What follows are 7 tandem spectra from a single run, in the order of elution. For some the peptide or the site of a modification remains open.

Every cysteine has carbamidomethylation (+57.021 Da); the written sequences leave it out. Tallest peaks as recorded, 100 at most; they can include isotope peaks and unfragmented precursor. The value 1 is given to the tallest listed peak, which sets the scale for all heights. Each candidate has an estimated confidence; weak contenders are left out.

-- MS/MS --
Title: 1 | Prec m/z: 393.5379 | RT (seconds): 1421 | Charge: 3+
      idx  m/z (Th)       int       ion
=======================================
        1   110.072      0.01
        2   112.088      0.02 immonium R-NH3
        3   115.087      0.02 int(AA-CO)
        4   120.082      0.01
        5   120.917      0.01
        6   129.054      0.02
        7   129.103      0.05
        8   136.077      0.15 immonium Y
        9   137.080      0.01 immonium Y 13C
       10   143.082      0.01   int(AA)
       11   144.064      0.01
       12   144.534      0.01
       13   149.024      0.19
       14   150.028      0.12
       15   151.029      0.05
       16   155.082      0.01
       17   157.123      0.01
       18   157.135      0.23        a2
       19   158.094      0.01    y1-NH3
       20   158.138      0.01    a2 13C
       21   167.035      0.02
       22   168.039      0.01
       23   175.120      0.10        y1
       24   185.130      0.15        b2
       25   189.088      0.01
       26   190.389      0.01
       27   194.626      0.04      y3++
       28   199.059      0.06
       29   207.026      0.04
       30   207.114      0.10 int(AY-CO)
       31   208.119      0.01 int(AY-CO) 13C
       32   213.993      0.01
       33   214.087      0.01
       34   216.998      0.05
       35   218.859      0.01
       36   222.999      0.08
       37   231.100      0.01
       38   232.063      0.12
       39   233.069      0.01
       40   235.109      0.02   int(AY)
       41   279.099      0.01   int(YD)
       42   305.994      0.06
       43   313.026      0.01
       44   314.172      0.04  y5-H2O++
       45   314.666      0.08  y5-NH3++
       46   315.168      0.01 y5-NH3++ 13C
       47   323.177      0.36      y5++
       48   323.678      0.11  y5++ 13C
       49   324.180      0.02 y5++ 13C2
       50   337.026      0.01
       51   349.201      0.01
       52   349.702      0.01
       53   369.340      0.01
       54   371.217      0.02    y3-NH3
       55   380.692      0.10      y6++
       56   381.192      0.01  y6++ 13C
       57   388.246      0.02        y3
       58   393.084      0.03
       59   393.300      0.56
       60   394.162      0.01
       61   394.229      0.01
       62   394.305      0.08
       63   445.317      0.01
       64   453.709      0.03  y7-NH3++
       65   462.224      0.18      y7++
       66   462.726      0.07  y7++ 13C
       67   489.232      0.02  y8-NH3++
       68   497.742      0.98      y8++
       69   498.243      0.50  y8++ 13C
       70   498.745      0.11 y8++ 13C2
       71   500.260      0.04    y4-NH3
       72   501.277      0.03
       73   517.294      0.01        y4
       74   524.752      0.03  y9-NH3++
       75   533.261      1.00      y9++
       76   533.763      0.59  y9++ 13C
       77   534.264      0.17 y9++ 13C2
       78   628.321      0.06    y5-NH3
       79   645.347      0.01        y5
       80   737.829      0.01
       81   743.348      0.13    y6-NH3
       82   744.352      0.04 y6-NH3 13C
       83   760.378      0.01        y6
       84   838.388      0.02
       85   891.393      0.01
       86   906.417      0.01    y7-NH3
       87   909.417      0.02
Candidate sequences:
1) LAAYDQEGRR - 0.99
Observed mass: 1177.592 Da

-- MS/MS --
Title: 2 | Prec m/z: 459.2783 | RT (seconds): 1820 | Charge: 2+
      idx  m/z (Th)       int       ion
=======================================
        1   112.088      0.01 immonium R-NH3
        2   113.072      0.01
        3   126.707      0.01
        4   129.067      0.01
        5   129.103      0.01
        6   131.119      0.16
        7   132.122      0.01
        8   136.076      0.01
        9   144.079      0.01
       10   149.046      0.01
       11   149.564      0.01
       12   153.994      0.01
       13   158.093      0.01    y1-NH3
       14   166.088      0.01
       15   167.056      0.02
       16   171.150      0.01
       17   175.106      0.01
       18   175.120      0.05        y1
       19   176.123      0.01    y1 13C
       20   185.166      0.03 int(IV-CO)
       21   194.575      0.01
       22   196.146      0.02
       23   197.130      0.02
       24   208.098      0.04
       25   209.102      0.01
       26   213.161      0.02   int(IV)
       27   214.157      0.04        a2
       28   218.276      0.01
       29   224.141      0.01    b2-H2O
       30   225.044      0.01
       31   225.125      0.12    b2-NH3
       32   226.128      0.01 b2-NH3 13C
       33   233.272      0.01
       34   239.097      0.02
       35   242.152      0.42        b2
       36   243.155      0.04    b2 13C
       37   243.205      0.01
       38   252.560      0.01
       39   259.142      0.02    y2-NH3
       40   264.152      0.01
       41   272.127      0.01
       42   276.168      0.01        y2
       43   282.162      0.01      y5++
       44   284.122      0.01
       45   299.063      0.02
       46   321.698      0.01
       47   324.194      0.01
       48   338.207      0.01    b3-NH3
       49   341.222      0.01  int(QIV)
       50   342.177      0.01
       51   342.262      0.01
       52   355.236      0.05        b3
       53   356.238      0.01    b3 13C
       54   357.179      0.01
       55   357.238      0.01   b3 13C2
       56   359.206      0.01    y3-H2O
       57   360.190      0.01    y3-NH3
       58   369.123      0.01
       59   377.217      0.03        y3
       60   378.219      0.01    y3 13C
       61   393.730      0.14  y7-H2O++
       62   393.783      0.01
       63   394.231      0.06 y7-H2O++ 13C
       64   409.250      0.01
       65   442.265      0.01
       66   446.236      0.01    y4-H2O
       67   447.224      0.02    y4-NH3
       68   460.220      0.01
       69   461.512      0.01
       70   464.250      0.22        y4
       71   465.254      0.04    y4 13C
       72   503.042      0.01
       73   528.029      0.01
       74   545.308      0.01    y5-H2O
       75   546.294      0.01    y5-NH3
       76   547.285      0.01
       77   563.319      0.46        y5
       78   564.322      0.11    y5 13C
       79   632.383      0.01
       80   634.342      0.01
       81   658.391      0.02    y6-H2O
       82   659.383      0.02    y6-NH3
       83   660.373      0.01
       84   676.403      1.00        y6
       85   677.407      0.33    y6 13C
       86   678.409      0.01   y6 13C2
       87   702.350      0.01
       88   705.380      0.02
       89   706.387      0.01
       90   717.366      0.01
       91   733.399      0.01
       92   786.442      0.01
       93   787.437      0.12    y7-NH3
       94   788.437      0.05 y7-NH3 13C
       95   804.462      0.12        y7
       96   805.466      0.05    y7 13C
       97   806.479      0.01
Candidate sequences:
1) IQIVSTTR - 0.99
Observed mass: 916.542 Da

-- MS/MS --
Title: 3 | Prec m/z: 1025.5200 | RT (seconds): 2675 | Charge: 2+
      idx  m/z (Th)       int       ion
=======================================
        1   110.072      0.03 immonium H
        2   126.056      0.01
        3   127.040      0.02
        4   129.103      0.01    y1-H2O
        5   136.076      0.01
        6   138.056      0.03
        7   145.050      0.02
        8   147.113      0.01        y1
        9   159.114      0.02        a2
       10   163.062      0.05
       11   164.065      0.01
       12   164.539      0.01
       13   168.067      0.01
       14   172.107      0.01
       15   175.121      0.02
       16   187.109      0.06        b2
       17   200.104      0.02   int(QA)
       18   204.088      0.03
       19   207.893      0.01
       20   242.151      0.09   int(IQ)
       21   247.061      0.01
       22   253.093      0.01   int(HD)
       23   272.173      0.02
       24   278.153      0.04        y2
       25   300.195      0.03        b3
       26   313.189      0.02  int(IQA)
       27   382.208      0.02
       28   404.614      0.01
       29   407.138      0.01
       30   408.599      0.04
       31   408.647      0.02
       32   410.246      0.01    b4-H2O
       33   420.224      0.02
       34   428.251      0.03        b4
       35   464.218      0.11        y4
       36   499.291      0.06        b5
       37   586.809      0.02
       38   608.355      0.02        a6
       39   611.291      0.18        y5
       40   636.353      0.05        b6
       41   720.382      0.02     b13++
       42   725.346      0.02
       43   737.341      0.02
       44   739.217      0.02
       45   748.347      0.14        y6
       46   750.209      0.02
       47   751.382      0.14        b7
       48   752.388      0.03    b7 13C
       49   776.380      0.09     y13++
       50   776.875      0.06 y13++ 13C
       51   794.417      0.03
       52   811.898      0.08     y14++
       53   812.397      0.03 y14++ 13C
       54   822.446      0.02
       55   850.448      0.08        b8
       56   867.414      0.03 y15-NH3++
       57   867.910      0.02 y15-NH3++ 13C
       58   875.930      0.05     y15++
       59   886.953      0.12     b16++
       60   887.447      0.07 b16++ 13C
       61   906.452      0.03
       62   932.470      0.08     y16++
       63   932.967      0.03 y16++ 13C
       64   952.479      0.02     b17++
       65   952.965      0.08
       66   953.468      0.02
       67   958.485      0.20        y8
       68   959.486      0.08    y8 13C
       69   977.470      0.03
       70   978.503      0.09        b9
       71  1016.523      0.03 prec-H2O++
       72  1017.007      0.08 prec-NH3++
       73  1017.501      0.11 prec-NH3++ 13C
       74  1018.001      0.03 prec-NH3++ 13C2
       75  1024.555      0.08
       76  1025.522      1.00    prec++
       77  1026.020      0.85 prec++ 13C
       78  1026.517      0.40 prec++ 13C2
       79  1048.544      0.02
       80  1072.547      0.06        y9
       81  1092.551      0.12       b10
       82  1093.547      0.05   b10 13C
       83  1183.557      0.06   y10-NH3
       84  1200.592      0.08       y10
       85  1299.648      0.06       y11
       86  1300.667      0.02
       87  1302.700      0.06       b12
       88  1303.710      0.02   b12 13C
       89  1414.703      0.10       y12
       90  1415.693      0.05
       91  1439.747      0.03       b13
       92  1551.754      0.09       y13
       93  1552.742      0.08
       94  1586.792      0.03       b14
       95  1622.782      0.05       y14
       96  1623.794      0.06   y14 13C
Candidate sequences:
1) SVIQAHDVQNPLHFGEMK - 0.99
Observed mass: 2049.025 Da

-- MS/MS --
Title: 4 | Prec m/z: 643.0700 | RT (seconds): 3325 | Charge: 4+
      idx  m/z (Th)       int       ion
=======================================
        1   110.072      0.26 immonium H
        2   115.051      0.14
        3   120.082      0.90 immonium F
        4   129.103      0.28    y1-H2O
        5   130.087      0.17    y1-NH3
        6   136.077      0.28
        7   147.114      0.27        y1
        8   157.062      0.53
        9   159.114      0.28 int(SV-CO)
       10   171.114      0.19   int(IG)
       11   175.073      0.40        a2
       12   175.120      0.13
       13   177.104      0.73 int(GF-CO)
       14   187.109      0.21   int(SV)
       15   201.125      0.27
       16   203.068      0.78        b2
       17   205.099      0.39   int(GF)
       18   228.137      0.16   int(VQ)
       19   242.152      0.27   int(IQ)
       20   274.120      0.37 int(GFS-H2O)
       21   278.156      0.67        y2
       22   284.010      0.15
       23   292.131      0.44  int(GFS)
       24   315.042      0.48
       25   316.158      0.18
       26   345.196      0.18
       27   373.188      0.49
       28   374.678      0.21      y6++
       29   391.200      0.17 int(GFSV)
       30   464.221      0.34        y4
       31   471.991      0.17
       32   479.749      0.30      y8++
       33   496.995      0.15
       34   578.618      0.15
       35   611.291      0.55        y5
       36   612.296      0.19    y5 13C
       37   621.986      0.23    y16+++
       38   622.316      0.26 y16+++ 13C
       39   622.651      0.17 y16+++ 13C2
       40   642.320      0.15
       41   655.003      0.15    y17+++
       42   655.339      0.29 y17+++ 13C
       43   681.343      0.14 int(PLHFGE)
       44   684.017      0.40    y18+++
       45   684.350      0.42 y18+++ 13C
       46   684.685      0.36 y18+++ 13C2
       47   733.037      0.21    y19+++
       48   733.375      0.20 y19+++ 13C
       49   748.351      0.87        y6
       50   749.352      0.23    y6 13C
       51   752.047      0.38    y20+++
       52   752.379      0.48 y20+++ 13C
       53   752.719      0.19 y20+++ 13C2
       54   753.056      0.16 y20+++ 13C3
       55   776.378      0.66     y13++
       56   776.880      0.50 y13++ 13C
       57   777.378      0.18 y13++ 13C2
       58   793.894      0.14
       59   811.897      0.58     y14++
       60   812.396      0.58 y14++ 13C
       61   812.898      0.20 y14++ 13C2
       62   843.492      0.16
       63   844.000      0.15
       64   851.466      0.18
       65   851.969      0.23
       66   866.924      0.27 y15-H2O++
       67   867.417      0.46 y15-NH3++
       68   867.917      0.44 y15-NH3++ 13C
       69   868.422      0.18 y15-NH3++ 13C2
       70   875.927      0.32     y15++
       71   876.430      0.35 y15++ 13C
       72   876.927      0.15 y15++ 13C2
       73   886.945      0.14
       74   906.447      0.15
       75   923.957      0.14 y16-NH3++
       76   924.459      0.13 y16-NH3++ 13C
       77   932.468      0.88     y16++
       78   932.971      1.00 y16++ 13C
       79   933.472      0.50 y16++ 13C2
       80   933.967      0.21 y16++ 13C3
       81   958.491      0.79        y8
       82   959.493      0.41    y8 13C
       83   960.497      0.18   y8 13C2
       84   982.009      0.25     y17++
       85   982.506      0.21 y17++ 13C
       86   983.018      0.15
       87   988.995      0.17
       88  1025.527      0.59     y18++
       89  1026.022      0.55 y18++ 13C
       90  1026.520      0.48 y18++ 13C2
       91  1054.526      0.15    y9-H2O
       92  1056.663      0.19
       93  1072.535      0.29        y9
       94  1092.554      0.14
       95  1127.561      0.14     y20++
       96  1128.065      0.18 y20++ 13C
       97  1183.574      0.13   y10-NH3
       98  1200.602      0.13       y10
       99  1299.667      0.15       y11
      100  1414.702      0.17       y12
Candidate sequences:
1) SDIGFSVIQAHDVQNPLHFGEMK - 0.90
Observed mass: 2568.251 Da

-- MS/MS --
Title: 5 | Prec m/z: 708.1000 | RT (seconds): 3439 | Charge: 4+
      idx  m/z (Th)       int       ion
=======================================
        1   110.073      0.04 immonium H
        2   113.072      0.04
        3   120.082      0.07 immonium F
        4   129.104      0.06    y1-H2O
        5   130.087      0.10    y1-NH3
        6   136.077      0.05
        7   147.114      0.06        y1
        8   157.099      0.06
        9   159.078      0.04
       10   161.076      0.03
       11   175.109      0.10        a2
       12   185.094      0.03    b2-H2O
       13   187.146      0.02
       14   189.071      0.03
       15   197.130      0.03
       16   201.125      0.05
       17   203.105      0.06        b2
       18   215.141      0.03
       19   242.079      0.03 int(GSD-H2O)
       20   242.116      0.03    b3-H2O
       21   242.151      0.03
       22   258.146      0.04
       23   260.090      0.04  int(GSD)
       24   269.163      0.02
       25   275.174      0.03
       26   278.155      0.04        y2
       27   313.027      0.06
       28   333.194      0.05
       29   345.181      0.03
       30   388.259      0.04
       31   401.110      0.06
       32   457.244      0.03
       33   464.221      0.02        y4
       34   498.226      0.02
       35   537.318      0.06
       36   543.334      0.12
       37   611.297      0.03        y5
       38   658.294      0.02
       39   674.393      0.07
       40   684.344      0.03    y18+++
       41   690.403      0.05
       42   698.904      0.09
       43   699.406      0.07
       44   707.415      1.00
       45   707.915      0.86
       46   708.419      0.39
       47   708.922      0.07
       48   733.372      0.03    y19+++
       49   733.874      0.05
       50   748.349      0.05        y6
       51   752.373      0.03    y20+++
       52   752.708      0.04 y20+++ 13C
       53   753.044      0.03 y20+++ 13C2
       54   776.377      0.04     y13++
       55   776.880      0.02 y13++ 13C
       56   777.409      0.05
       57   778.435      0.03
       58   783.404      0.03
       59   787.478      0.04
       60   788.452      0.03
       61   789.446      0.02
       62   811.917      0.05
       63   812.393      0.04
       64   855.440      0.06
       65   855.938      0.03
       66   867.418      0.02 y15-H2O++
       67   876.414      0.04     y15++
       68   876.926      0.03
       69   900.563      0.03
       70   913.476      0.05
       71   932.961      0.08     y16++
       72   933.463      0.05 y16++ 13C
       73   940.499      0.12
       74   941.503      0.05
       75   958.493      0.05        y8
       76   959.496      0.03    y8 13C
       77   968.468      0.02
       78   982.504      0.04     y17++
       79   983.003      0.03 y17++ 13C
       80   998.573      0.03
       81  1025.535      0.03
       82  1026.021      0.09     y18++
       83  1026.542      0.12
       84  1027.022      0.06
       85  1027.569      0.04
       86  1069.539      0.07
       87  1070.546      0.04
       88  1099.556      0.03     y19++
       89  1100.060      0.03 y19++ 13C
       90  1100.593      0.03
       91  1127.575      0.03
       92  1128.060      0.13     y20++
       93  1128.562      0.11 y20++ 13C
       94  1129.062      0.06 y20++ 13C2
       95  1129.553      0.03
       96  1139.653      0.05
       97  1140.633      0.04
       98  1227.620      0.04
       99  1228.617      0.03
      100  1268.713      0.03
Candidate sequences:
1) TTGSDIGFSVIQ[Deamidated]AHDVQNPLHFGEMK - 0.45
2) TTGSDIGFSVIQAHDVQ[Deamidated]NPLHFGEMK - 0.30
3) TTGSDIGFSVIQAHDVQN[Deamidated]PLHFGEMK - 0.20
Localization is not certain.
Observed mass: 2828.371 Da

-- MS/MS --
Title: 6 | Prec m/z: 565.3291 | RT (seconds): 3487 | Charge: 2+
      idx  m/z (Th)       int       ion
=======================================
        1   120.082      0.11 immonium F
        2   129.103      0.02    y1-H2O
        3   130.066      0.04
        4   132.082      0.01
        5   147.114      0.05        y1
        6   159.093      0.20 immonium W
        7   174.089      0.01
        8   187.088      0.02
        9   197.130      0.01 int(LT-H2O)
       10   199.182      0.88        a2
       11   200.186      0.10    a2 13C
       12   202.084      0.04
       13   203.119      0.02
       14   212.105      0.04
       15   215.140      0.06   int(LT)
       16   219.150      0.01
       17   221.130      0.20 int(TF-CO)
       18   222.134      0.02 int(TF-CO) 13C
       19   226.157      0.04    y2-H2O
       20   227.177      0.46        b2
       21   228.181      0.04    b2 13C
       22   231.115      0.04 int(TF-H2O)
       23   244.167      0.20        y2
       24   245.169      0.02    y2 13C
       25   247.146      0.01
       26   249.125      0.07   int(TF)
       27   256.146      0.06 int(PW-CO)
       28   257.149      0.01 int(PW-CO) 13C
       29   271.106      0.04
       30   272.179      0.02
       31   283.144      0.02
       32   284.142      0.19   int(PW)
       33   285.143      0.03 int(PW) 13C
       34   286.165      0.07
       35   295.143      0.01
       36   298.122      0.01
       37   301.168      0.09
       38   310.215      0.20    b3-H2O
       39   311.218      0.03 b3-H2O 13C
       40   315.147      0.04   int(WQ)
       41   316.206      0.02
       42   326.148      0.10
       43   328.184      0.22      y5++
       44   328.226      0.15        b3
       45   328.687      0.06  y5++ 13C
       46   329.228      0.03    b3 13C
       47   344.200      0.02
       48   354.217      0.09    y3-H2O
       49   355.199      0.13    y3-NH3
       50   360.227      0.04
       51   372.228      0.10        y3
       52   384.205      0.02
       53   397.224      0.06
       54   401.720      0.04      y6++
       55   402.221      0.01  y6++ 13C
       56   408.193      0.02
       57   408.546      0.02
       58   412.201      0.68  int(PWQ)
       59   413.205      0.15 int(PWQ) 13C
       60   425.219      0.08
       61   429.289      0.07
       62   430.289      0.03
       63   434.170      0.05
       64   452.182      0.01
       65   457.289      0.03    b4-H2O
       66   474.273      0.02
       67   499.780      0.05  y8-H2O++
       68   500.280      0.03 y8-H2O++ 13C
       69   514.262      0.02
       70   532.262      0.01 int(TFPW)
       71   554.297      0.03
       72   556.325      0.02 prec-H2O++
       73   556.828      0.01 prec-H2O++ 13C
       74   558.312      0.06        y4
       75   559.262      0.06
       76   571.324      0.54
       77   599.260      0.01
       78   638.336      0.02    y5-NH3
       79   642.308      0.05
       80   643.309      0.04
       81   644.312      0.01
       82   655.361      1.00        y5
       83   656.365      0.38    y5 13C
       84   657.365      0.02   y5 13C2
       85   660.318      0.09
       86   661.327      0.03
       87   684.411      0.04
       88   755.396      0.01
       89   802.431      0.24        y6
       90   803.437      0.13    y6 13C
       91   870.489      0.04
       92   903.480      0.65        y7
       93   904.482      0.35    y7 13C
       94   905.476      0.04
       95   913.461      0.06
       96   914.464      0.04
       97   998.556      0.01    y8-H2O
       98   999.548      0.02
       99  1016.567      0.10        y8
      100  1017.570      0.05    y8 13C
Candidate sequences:
1) ILTFPWQPK - 0.99
Observed mass: 1128.644 Da

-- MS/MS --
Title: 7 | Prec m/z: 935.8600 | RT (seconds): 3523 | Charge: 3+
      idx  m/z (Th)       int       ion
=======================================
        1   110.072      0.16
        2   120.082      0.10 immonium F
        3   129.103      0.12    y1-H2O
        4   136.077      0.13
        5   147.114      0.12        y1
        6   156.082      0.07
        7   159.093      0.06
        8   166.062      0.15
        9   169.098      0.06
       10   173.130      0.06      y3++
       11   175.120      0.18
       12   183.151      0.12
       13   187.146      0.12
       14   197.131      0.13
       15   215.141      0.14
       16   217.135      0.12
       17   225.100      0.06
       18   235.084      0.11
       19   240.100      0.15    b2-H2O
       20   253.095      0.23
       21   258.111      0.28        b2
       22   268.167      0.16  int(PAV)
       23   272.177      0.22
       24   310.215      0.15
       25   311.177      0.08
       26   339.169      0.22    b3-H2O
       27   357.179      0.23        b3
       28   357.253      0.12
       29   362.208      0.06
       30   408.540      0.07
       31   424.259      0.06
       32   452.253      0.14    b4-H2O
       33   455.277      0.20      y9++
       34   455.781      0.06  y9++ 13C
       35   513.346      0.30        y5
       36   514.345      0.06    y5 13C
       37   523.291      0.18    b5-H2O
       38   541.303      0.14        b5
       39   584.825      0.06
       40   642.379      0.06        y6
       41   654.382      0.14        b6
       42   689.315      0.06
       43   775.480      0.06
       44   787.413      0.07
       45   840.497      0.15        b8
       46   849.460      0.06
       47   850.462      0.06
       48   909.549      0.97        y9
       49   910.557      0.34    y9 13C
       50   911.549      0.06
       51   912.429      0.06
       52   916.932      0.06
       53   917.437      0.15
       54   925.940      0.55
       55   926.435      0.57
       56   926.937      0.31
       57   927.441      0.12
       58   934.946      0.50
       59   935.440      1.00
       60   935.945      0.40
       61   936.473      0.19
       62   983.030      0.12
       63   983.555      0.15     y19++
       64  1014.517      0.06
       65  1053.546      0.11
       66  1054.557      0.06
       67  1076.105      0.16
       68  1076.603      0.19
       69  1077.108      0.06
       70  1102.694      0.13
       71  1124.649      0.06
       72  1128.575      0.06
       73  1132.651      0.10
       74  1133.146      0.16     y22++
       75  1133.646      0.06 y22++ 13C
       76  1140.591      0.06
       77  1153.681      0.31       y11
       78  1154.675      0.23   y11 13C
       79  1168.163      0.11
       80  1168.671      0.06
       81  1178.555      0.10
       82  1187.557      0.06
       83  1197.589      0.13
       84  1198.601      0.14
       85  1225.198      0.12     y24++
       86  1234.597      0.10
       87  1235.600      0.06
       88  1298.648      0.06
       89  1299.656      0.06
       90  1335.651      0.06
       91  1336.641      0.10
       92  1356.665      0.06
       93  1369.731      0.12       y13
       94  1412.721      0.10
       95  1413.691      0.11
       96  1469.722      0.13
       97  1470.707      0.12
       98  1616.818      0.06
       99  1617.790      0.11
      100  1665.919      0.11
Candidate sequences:
1) EQVIALSVGNKPSLTN[Deamidated]PFPAVEPAVVK - 0.55
2) EQVIALSVGN[Deamidated]KPSLTNPFPAVEPAVVK - 0.25
3) EQVIALSVGNKPSLTNPFPAVEPAVVK via the M+1 peak - 0.15
Observed mass: 2804.558 Da

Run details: The analysed material came from Homo sapiens. Which fragmentation method? HCD.